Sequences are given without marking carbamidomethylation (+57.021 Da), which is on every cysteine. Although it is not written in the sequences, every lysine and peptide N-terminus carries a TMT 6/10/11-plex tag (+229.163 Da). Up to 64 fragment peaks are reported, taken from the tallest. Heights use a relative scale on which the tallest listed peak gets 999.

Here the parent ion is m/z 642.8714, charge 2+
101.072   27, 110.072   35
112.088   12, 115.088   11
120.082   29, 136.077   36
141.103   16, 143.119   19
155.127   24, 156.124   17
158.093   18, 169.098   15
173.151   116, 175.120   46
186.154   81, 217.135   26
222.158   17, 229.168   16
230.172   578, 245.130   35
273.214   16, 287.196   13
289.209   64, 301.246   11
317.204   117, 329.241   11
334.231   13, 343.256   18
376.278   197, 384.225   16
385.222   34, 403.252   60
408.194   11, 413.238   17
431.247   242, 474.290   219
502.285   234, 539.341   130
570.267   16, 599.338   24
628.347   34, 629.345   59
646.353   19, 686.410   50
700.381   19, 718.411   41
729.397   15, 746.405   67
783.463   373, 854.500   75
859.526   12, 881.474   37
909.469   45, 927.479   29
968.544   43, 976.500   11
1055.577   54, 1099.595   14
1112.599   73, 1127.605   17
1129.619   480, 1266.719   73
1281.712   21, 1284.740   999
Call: SNAPFYK
Estimated confidence: 99%
Chemical formula: C55[13C]8H95N11[15N]2O15
Precursor error: +0.2 ppm
Matched intensity: 70%
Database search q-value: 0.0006
Observed mass: 1283.728 Da
Identified fragments: 120.082 imm. F, 136.077 imm. Y, 230.172 tag ion, 289.209 a1, 317.204 b1, 376.278 y1, 403.252 a2, 408.194 internal PFY, 413.238 b2-H2O, 431.247 b2, 474.290 a3, 502.285 b3, 539.341 y2, 599.338 b4, 686.410 y3, 718.411 a5, 746.405 b5, 783.463 y4, 854.500 y5, 881.474 a6, 909.469 b6, 968.544 y6, 1284.740 parent

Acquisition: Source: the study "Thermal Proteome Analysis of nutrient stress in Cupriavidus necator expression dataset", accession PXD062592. Derived from Cupriavidus necator H16. Sample details: strain: H16; material: cells. The proteins had been digested by trypsin. Instrument for these spectra: Q Exactive. Where isotope peaks gave a fragment's charge, it was converted to its singly charged m/z.